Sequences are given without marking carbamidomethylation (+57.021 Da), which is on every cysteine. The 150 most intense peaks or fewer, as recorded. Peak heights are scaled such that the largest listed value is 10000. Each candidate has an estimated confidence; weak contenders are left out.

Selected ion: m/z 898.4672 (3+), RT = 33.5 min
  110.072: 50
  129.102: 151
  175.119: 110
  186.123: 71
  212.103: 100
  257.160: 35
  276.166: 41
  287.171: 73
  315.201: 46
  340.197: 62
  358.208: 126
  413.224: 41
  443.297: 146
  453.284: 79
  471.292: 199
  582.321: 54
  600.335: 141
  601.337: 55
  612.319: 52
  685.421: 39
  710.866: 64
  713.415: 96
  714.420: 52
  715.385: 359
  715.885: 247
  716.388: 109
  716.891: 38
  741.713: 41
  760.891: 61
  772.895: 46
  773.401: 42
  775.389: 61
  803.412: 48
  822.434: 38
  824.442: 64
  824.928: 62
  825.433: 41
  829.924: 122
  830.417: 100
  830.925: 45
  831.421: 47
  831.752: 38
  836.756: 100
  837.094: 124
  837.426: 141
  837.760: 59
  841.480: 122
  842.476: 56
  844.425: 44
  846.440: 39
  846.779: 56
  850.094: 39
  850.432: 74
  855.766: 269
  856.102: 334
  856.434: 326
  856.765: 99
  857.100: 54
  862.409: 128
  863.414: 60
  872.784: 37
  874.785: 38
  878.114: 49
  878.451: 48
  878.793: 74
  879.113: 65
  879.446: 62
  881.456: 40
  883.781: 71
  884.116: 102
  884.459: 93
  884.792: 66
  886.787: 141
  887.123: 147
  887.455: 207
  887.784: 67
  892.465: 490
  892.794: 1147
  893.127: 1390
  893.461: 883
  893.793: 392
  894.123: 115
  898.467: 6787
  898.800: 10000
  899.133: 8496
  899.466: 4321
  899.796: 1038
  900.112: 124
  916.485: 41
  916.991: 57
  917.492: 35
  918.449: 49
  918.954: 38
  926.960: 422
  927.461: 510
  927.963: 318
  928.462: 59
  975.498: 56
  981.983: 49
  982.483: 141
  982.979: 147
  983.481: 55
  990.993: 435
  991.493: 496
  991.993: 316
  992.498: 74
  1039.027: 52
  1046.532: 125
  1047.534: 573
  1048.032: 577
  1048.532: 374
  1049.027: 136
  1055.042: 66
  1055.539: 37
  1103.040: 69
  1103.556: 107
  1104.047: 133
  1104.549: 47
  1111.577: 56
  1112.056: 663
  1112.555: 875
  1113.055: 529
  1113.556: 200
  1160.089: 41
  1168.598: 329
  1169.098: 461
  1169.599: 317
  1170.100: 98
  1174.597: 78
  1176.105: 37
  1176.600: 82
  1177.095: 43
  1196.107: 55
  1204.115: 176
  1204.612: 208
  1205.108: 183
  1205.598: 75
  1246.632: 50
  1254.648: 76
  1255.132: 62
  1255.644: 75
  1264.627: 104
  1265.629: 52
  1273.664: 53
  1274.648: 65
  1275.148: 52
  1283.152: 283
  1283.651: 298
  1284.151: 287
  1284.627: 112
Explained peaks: 175.119 [y_1 +R]; 276.166 [y_2 +T]; 413.224 [y_3 +H]; 612.319 [y_5 +AQ]; 775.389 [y_6 +Y]; 862.409 [y_7 +S]; 975.498 [y_8 +L]; 1046.532 [y_9 +A]; 1174.597 [y_10 +Q]; 1273.664 [y_11 +V]; 715.385 [y_12++ +R]; 772.895 [y_13++ +D]; 829.924 [y_14++ +N]; 926.960 [y_16++ +GH]; 990.993 [y_17++ +Q]; 1047.534 [y_18++ +L]; 1112.056 [y_19++ +E]; 1168.598 [y_20++ +I]; 1204.115 [y_21++ +A]; 1254.648 [y_22++ +T]; 836.756 [y_22+++]; 1283.152 [y_23++ +G]; 855.766 [y_23+++]; 186.123 [b_2 +KG]; 287.171 [b_3 +T]; 358.208 [b_4 +A]; 471.292 [b_5 +I]; 600.335 [b_6 +E]; 713.415 [b_7 +L]; 841.480 [b_8 +Q]; 1264.627 [b_12]; 710.866 [b_13++ +R]; 824.442 [b_15++ +VQ]; 916.485 [b_17++ +AL]; 918.449 [y_16-NH3++]; 981.983 [y_17-H2O++]; 982.483 [y_17-NH3++]; 1039.027 [y_18-NH3++]; 1103.040 [y_19-H2O++]; 1103.556 [y_19-NH3++]; 1160.089 [y_20-NH3++]; 1274.648 [y_23-NH3++]; 340.197 [b_4-H2O]; 453.284 [b_5-H2O]; 582.321 [b_6-H2O]; 1246.632 [b_12-H2O]; 443.297 [a_5]; 685.421 [a_7]; 892.465 [parent-H2O+++]; 892.794 [parent-NH3+++]; 898.467 [parent+++]; 110.072 [immonium H]; 601.337 [b_6 13C]; 714.420 [b_7 13C]; 715.885 [y_12++ 13C]; 716.388 [y_12++ 13C2]; 716.891 [y_12++ 13C3]; 773.401 [y_13++ 13C]; 837.094 [y_22+++ 13C]; 837.426 [y_22+++ 13C2]; 837.760 [y_22+++ 13C3]; 856.102 [y_23+++ 13C]; 856.434 [y_23+++ 13C2]; 856.765 [y_23+++ 13C3]; 863.414 [y_7 13C]; 893.127 [parent-NH3+++ 13C]; 893.461 [parent-NH3+++ 13C2]; 893.793 [parent-NH3+++ 13C3]; 898.800 [parent+++ 13C]; 899.133 [parent+++ 13C2]; 899.466 [parent+++ 13C3]; 916.991 [b_17++ 13C]; 917.492 [b_17++ 13C2]; 918.954 [y_16-NH3++ 13C]; 927.461 [y_16++ 13C]; 927.963 [y_16++ 13C2]; 928.462 [y_16++ 13C3]; 982.979 [y_17-NH3++ 13C]; 983.481 [y_17-NH3++ 13C2]; 991.493 [y_17++ 13C]; 991.993 [y_17++ 13C2]; 992.498 [y_17++ 13C3]; 1048.032 [y_18++ 13C]; 1048.532 [y_18++ 13C2]; 1049.027 [y_18++ 13C3]; 1112.555 [y_19++ 13C]; 1113.055 [y_19++ 13C2]; 1113.556 [y_19++ 13C3]; 1169.098 [y_20++ 13C]; 1169.599 [y_20++ 13C2]; 1170.100 [y_20++ 13C3]; 1204.612 [y_21++ 13C]; 1205.108 [y_21++ 13C2]; 1265.629 [b_12 13C]; 1275.148 [y_23-NH3++ 13C]; 1283.651 [y_23++ 13C]; 1284.151 [y_23++ 13C2]
Matches:
- KGTAIELQGHNDRVQALSYAQHTR (firm)
Precursor mass error: +0.2 ppm
Explained intensity: 91%
Bond coverage: 21 of 23
From protein: WD repeat and FYVE domain-containing protein 2 (WDFY2, Q96P53)
Protein positions: 232-255
Measured neutral mass: 2692.380 Da
Order taken from the database: G9-H10, A20-Q21

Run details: The specimen is from Homo sapiens. Digestion was done with trypsin. Fragmentation by HCD.